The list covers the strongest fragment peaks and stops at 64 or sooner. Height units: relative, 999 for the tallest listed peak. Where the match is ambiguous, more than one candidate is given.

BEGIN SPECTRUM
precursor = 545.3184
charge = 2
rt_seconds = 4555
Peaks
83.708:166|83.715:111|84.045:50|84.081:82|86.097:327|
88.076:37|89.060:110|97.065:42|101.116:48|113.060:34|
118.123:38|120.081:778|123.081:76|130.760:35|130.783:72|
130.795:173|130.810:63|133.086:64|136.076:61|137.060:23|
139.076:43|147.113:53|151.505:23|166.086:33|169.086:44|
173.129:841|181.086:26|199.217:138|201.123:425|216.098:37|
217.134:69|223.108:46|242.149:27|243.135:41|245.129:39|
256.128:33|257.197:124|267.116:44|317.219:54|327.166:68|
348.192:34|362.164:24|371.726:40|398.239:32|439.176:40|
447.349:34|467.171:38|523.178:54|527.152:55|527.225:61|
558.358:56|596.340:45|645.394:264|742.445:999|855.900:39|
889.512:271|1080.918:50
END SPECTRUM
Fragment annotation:
147.113,y1 +K
317.219,y3 +GL
558.358,y6 +AAV
645.394,y7 +S
742.445,y8 +P
371.726,y8^2
889.512,y9 +F
201.123,b2 +SI
348.192,b3 +F
173.129,a2
217.134,internal-FP-CO
242.149,internal-AAV
245.129,internal-FP
256.128,internal-PSA
327.166,internal-PSAA
84.081,K-NH3 immonium
86.097,L/I immonium
120.081,F immonium
First choice: SIFPSAAVGLK, 99%
Elemental formula: C51H84N12O14
Precursor error: -0.7 ppm
Intensity explained: 66%
Bond coverage: 6 of 10
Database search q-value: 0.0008
From protein: NEDD4-binding protein 2 (N4BP2, Q86UW6)
Residues: 1219-1229
Taxon: Homo sapiens

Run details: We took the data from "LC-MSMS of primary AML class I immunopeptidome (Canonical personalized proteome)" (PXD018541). The analysed material came from Homo sapiens. Digestion: none; peptides measured without protease treatment. Spectrometer: Q Exactive HF.